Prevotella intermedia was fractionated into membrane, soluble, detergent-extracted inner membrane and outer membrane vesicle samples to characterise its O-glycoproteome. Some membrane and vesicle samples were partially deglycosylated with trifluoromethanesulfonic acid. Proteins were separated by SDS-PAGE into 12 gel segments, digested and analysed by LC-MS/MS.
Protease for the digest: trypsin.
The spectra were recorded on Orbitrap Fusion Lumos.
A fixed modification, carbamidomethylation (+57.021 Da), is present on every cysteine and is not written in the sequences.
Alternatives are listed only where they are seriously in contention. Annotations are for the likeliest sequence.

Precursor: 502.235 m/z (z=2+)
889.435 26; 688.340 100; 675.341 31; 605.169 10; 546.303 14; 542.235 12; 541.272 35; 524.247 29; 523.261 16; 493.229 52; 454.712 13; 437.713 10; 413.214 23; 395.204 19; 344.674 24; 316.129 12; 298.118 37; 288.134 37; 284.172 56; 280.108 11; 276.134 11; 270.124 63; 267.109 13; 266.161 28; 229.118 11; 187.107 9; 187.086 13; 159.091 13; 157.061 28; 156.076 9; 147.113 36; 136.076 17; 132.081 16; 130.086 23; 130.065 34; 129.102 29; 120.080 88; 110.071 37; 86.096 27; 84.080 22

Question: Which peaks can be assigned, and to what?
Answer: y1 +K (147.113), y2 +H (284.172), y3 +E (413.214), y4 +Q (541.272), y5 +F (688.340), y5²⁺ (344.674), y6²⁺ +W (437.713), b2 +EW (316.129), y1-H2O (129.102), y1-NH3 (130.086), y2-H2O (266.161), y3-H2O (395.204), y4-H2O (523.261), y4-NH3 (524.247), b2-H2O (298.118), a2 (288.134), parent-H2O²⁺ (493.229), EH internal (267.109), FQ internal (276.134), FQEH internal (542.235), K-NH3 immonium (84.080), H immonium (110.071), F immonium (120.080), W immonium (159.091)

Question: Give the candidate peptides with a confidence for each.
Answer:
  EWFQEHK, secure, 99%

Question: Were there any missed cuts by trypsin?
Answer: No, none.

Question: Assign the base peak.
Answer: m/z: 688.340 | Ion: y5 | Description: the last 5 residues (FQEHK), charge 1+

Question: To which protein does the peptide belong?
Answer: TIGR02453 family protein (CTM50_01255, A0A2D3N8V0), residues 20 to 26; number of other genes with the same peptide: 12.

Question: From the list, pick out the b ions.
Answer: b2.